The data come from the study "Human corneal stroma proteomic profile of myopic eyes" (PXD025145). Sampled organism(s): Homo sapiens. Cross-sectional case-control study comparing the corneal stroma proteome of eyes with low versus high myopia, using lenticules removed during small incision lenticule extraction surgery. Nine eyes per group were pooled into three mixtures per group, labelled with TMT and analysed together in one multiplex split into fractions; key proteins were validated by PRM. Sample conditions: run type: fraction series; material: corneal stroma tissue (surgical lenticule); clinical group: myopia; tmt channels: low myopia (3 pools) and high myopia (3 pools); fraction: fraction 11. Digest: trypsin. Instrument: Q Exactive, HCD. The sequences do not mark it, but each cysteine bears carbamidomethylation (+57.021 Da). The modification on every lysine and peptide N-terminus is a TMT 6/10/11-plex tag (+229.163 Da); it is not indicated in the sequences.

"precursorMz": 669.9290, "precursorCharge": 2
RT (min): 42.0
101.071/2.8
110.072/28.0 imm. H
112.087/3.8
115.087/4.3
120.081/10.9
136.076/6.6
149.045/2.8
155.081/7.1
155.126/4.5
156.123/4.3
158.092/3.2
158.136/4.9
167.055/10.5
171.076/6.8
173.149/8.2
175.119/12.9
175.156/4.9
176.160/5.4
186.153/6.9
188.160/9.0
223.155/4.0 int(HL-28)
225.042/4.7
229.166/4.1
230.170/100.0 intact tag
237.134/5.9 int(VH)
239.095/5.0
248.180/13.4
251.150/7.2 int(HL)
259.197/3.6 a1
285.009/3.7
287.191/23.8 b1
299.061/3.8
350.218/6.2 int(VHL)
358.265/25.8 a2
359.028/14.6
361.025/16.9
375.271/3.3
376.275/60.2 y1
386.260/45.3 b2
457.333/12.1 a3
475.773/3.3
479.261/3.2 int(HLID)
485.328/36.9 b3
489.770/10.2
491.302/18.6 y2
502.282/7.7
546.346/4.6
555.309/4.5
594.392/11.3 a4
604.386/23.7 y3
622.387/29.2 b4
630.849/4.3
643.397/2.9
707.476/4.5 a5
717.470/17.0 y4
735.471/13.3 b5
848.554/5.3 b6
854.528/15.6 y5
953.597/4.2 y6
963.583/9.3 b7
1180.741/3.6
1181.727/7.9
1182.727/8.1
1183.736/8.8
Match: GVVHLIDK
Certainty: almost certain, 99%
Mods: only the fixed ones; Molecular formula: C56[13C]8H109N13[15N]2O15; Precursor mass error: -0.2 ppm; Matched intensity: 67%; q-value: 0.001; Termini: one end was not made by the enzyme; Residues whose order the peaks leave open: none